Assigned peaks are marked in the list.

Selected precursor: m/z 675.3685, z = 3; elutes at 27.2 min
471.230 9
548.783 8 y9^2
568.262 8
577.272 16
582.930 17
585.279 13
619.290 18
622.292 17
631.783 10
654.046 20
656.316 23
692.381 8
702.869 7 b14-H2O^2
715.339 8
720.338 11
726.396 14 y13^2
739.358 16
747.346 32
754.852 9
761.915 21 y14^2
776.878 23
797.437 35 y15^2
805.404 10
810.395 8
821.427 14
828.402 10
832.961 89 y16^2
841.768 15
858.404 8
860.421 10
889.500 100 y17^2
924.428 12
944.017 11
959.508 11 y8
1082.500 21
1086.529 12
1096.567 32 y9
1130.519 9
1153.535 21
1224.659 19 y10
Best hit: M(+15.99)VIAAAGAVKHEEVVEQVK (confidence 90%)
Modified residues: oxidation on M1 | Elemental formula: C88H150N24O28S | Mass error: +3.2 ppm

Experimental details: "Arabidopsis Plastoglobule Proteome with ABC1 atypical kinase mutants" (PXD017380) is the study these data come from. Derived from Arabidopsis thaliana. Conditions of this sample: strain: Col-0; time: 2.5 weeks growth; medium: soil, 16 hour photoperiod. The digestion used trypsin. The instrument used was Q Exactive.